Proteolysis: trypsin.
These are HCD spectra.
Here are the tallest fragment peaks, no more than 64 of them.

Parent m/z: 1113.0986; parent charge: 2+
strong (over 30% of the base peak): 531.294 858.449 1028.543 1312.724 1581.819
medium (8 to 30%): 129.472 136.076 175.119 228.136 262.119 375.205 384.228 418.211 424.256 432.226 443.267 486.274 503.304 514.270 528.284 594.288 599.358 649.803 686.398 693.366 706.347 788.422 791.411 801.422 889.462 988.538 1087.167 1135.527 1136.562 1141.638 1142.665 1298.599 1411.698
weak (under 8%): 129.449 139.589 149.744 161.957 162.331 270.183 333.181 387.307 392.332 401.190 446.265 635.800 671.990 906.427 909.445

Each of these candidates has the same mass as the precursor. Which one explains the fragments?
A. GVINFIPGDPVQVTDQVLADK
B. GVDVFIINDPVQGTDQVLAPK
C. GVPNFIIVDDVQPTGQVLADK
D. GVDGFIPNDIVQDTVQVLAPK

GVINFIPGDPVQVTDQVLADK, listed as A. Matched b and y ions by option: 11 for A, 0 for B, 2 for C and 0 for D.

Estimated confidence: 0.99
Assignments:
1581.819	y15
1312.724	y12
531.294	b5
375.205	internal-INF
514.270	b5-NH3
503.304	a5
889.462	y8
791.411	y15^2
788.422	y7
384.228	b4
424.256	internal-PVQV
594.288	internal-PGDPVQ
988.538	y9
446.265	y4
333.181	y3
270.183	b3